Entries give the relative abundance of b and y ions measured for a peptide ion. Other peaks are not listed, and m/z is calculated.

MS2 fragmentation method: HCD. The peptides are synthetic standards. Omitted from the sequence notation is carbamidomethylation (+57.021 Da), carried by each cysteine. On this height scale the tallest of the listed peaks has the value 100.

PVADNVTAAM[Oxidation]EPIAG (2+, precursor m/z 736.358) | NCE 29
147.076 ... 9.67 y2
197.128 ... 8.38 b2
260.160 ... 4.69 y3
268.166 ... 7.90 b3
357.213 ... 60.94 y4
383.193 ... 19.18 b4
486.256 ... 9.17 y5
497.235 ... 14.78 b5
596.304 ... 49.56 b6
697.352 ... 22.90 b7
704.328 ... 6.44 y7
768.389 ... 27.83 b8
775.365 ... 1.45 y8
839.426 ... 34.52 b9
876.413 ... 2.42 y9
986.461 ... 20.28 b10
1115.504 ... 100.00 b11
1325.641 ... 1.76 b13

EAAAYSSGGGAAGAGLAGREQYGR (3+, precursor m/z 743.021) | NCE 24
201.087 ... 6.07 b2
272.124 ... 12.29 b3
343.161 ... 10.48 b4
433.217 ... 0.34 y7++
468.736 ... 0.34 y8++
506.225 ... 5.80 b5
523.262 ... 0.37 y4
553.789 ... 0.66 y10++
589.307 ... 0.43 y11++
593.257 ... 1.90 b6
617.818 ... 2.84 y12++
653.337 ... 2.96 y13++
680.289 ... 0.91 b7
688.855 ... 1.93 y14++
717.366 ... 4.05 y15++
745.877 ... 9.86 y16++
774.387 ... 30.10 y17++
817.903 ... 41.24 y18++
852.900 ... 2.91 b20++
861.419 ... 100.00 y19++
942.951 ... 54.20 y20++
978.470 ... 19.93 y21++
993.427 ... 0.19 b12
1013.988 ... 8.94 y22++

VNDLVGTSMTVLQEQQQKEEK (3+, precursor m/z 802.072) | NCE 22
147.113 ... 0.72 y1
214.119 ... 13.26 b2
276.155 ... 1.01 y2
329.146 ... 30.69 b3
405.198 ... 0.59 y3
442.230 ... 29.25 b4
533.293 ... 0.55 y4
541.298 ... 16.04 b5
587.789 ... 0.40 y9++
598.320 ... 1.53 b6
644.331 ... 0.82 y10++
693.865 ... 0.54 y11++
699.367 ... 0.66 b7
744.389 ... 1.35 y12++
789.410 ... 0.47 y6
809.909 ... 2.72 y13++
853.425 ... 7.66 y14++
903.949 ... 8.48 y15++
917.440 ... 0.86 b9
917.469 ... 0.86 y7
932.459 ... 100.00 y16++
981.994 ... 53.81 y17++
1038.536 ... 10.22 y18++
1046.511 ... 0.86 y8
1096.049 ... 21.66 y19++
1153.071 ... 4.47 y20++
1174.570 ... 0.66 y9
1287.654 ... 0.76 y10

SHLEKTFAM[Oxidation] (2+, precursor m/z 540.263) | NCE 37
166.053 ... 53.61 y1
225.098 ... 100.00 b2
237.090 ... 21.39 y2
338.182 ... 23.60 b3
384.159 ... 5.84 y3
467.225 ... 4.99 b4
485.206 ... 4.78 y4
496.747 ... 4.13 y8++
613.301 ... 9.41 y5
696.367 ... 3.05 b6
742.344 ... 8.50 y6
855.428 ... 11.40 y7